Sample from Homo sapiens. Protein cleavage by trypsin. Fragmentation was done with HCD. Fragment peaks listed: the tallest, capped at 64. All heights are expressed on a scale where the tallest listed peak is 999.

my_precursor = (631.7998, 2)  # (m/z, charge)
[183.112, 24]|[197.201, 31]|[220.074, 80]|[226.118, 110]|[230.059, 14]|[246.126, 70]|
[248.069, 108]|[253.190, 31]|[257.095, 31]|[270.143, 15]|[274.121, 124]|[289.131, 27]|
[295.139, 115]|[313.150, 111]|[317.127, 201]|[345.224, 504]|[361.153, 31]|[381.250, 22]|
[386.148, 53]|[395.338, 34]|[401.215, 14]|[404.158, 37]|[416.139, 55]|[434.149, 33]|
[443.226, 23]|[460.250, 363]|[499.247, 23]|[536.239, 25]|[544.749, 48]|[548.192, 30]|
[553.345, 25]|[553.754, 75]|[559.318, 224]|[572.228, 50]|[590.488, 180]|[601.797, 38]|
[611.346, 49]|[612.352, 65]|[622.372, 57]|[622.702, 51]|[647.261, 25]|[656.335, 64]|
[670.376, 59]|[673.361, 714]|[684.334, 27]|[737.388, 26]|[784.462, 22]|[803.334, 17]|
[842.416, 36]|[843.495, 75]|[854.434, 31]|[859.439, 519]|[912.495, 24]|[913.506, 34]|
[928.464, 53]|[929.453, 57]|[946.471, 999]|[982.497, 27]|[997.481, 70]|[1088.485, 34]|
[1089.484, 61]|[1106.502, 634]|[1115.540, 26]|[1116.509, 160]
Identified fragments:
int. C[Carbamidomethyl]S-CO	220.07
int. C[Carbamidomethyl]S-H2O	230.06
int. C[Carbamidomethyl]S	248.07
a2	289.13
b2	317.13
y3	345.22
b3-H2O	386.15
b3	404.16
int. C[Carbamidomethyl]SW-H2O	416.14
int. C[Carbamidomethyl]SW	434.15
y4-NH3	443.23
y4	460.25
y9-H2O++	544.75
int. C[Carbamidomethyl]SWN	548.19
y9++	553.75
y5	559.32
b4-H2O	572.23
y6-NH3	656.34
y6	673.36
y7-NH3	842.42
y7	859.44
y8-H2O	928.46
y8-NH3	929.45
y8	946.47
b9	1088.49
y9-NH3	1089.48
y9	1106.50
Peptide matches:
1. [Carbamyl]-IC[Carbamidomethyl]SWNVDGLR | 99%
Formula: C53H83N17O17S
Monoisotopic mass: 1261.5874 Da
Share of listed intensity explained: 73%
From protein: DNA repair nuclease/redox regulator APEX1 (APEX1, P27695)
Protein positions: 64-73
Taxon: Homo sapiens
Precursor neutral mass: 1261.585 Da